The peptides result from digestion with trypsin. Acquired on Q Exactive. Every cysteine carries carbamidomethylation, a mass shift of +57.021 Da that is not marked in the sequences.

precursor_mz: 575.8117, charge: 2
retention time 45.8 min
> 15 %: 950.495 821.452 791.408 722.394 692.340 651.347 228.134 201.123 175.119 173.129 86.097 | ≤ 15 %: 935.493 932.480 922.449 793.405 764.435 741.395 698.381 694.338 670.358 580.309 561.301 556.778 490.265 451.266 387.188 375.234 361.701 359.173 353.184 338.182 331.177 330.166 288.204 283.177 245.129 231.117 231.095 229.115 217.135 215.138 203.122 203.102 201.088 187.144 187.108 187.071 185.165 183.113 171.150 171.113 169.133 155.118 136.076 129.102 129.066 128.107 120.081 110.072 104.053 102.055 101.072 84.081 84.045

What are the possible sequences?
  TVEGLAELYR (confidence 99%)

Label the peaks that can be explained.
84.045 [imm E-H2O]; 86.097 [imm L/I]; 102.055 [imm E]; 136.076 [imm Y]; 171.113 [GL internal]; 173.129 [a2]; 175.119 [y1]; 183.113 [b2-H2O]; 187.071 [EG internal]; 201.088 [AE internal]; 201.123 [b2]; 330.166 [b3]; 338.182 [y2]; 387.188 [b4]; 451.266 [y3]; 580.309 [y4]; 651.347 [y5]; 764.435 [y6]; 821.452 [y7]; 932.480 [y8-H2O]; 950.495 [y8]
Probably mixed in: GAVMVMADLSR (2+), giving 129.066 [b2]; 228.134 [b3]; 359.173 [b4]; 375.234 [y3]; 490.265 [y4]; 561.301 [y5]; 692.340 [y6]; 791.408 [y7]; 922.449 [y8]